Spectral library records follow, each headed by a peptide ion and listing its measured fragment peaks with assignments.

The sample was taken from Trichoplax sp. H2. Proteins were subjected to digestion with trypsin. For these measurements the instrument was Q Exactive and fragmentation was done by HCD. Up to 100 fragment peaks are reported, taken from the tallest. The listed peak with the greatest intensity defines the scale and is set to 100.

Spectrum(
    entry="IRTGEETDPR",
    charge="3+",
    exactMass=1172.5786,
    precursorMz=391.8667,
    masses=np.array([272.171,149.023,86.097,102.055,129.102,84.081,110.072,84.045,120.081,557.300,253.165,175.118,167.033,428.261,686.344,96.754,147.112,130.086,96.760,270.192,255.145,88.040,159.076,272.201,130.049,176.585,254.162,213.086,143.117,124.039,217.082,501.414,136.076,533.289,305.560,232.139,99.267,324.567,529.309,257.958,155.844,225.112,159.091,123.450]),
    heights=np.array([100,80,24,23,22,19,19,16,16,15,13,12,11,7,7,5,5,4,4,4,4,3,3,3,3,3,3,3,2,2,2,2,2,2,2,2,2,2,2,2,2,2,2,2]),
    annotation=["y2","","immonium L/I","immonium E","","","","immonium E-H2O","","b5","b2-NH3","y1","","b4","b6","","","","","b2","y2-NH3","immonium D","internal TG","","","","y2-H2O","internal DP","","","internal TD","","","","","","","","a5","","","","",""]
)
Estimated confidence: 99%

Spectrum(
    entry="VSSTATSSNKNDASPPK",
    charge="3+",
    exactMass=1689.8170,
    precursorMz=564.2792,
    masses=np.array([341.219,159.113,796.386,753.366,129.103,752.863,187.108,244.166,136.076,804.369,171.077,507.253,482.700,658.827,242.115,709.345,329.147,1245.592,623.806,572.782,705.309,169.098,1144.541,499.291,186.124,181.098,175.119,744.363,323.208,1384.259,590.293,258.110,609.800,1387.591,728.367,482.394,401.165,147.113,133.661]),
    heights=np.array([100,60,42,32,31,30,28,27,10,10,9,8,8,8,7,7,7,7,7,7,7,6,6,6,6,6,6,5,5,5,5,5,5,5,5,4,4,4,4]),
    annotation=["y3","a2","y16^2","y15^2 iso1","y1-H2O","y15^2","b2","y2","","","","","","y13^2","","y14^2","","y12","","y11^2","","b2-H2O","y11","y5","","","","y15-NH3^2","y3-H2O","","","","","","y7","","","y1",""]
)
Estimated confidence: 99%

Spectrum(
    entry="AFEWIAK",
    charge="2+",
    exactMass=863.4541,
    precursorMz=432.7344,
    masses=np.array([120.081,191.118,86.097,218.150,147.113,219.112,129.102,517.309,72.081,331.234,646.353,316.128,84.081,70.066,429.214,96.760,277.117,249.123,130.086,159.092,136.074,200.138,96.753,298.118,628.339,191.135,84.045,411.199,272.176,183.148,102.055,120.072,191.100,175.118,300.169,288.131,120.090,728.816,497.321,201.120,110.071,348.153,280.138,146.967,121.750]),
    heights=np.array([100,86,35,24,14,14,11,11,11,10,10,9,8,6,5,5,5,5,5,4,4,4,3,2,2,2,2,2,2,2,2,2,2,2,2,2,1,1,1,1,1,1,1,1,1]),
    annotation=["immonium F","a2","immonium L/I","y2","y1","b2","y1-H2O","y4","","y3","y5","internal EW","immonium K-NH3","","internal EWI","","internal FE","internal FE-CO","y1-NH3","immonium W","","y2-H2O","","internal EW-H2O","y5-H2O","","immonium E-H2O","internal EWI-H2O","internal WI-CO","","immonium E","","","","internal WI","","","","","y2-NH3","","b3","","",""]
)
Estimated confidence: 99%